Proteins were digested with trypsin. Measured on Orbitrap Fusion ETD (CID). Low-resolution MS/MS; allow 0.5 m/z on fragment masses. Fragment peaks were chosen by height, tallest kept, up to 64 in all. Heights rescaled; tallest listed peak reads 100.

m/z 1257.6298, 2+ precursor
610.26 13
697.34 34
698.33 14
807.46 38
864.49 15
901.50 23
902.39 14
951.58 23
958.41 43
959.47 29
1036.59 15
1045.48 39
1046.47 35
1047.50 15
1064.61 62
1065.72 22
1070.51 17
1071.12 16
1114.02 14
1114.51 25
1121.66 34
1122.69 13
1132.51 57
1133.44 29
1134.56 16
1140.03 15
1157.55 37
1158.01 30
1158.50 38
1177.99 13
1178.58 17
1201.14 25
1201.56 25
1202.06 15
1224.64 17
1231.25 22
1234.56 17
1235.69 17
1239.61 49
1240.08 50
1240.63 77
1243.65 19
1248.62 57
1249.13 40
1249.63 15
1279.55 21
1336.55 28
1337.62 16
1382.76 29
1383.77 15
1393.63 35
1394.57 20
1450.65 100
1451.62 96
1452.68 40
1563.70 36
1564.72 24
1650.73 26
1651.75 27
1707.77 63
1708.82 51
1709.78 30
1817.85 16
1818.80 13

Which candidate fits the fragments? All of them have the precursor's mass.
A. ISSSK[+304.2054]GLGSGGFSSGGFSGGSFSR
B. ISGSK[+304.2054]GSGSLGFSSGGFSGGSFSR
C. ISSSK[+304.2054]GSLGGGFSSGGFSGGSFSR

Best fit: C

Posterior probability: 0.99
Matched peaks: [(610.26, "y6+"), (697.34, "y7+"), (698.33, "y7+ 13C"), (807.46, "b5+"), (864.49, "b6+"), (901.50, "y9+"), (902.39, "y9+ 13C"), (951.58, "b7+"), (958.41, "y10+"), (959.47, "y10+ 13C"), (1036.59, "a8+"), (1045.48, "y11+"), (1064.61, "b8+"), (1065.72, "b8+ 13C"), (1070.51, "y20++"), (1114.02, "y21++"), (1114.51, "y12-H2O+"), (1121.66, "b9+"), (1122.69, "b9+ 13C"), (1132.51, "y12+"), (1133.44, "y12+ 13C"), (1157.55, "y22++"), (1178.58, "b10+"), (1201.56, "y23++"), (1235.69, "b11+"), (1248.62, "precursor-H2O++"), (1279.55, "y13+"), (1336.55, "y14+"), (1337.62, "y14+ 13C"), (1382.76, "b12+"), (1383.77, "b12+ 13C"), (1393.63, "y15+"), (1394.57, "y15+ 13C"), (1450.65, "y16+"), (1451.62, "y16+ 13C"), (1563.70, "y17+"), (1564.72, "y17+ 13C"), (1650.73, "y18+"), (1651.75, "y18+ 13C"), (1707.77, "y19+"), (1708.82, "y19+ 13C"), (1817.85, "b17+"), (1818.80, "b17+ 13C")]